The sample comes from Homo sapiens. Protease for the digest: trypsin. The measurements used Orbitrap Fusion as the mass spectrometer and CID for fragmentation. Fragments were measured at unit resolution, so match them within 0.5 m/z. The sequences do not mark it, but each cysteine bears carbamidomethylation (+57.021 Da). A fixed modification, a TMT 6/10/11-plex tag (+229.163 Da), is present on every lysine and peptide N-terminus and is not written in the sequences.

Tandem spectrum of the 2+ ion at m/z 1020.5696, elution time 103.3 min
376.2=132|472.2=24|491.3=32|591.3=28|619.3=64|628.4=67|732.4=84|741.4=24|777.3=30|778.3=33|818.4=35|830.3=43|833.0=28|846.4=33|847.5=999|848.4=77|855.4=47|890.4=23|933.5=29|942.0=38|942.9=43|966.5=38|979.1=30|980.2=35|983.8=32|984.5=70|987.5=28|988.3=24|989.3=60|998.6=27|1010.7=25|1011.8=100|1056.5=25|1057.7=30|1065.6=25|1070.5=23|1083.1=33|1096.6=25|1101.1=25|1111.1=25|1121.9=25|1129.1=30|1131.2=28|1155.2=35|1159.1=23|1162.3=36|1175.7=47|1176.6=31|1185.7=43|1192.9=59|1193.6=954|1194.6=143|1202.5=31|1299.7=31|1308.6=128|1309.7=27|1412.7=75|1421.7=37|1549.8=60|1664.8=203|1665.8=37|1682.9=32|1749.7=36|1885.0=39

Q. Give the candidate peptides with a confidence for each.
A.
1. QNFIDPLQNLHDK - 99%

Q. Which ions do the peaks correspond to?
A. b5 at 847.5, y8 at 1193.6, b12 at 1664.8, y8 isotope at 1194.6, y1 at 376.2, y9 at 1308.6, precursor-H2O^2+ at 1011.8, b4 at 732.4, b5 isotope at 848.4, b10 at 1412.7, y3 at 628.4, b3 at 619.3, b11 at 1549.8, y8-H2O at 1175.7, y5 at 855.4, b8 at 1185.7, b5-NH3 at 830.3, y6-NH3 at 966.5, y10 at 1421.7, y12 at 1682.9, y2 at 491.3, b9 at 1299.7, b7 at 1057.7, a3 at 591.3, y9 isotope at 1309.7, y7 at 1096.6, y4 at 741.4, b2 at 472.2